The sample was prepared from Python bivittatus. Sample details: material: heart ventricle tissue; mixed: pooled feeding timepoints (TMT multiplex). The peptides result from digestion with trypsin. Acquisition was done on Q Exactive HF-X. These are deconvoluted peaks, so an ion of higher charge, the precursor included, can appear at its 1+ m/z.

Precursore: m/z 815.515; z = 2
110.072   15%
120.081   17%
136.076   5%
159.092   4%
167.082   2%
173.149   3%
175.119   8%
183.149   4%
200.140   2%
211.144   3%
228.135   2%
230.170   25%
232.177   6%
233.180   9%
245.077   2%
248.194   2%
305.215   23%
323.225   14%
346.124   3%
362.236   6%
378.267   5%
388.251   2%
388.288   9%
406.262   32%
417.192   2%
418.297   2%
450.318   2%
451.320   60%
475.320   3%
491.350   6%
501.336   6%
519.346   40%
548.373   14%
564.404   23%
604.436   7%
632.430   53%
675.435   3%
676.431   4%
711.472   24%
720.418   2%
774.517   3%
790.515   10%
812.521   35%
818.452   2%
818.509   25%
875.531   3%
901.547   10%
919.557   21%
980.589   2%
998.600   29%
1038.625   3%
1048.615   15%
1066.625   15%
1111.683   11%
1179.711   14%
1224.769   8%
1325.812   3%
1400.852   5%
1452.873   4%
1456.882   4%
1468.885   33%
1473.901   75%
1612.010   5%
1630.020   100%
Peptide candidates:
* (tmtpro)-TLLWTFIK(tmtpro)	very high, 99%
Chemical formula: C68[13C]14H130N12[15N]4O17 | Calculated monoisotopic mass: 1629.0151 Da | Matched intensity: 67% | Order not shown by the fragments: none
Matched peaks:
120.08  imm. F
159.09  imm. W
305.22  cleaved tag
378.27  a1
406.26  b1
451.32  y1
491.35  a2
501.34  b2-H2O
519.35  b2
564.40  y2
604.44  a3
632.43  b3
711.47  y3
790.52  a4
812.52  y4
818.51  b4
901.55  b5-H2O
919.56  b5
980.59  y5-H2O
998.60  y5
1038.63  a6
1048.62  b6-H2O
1066.63  b6
1111.68  y6
1179.71  b7
1224.77  y7
1630.02  parent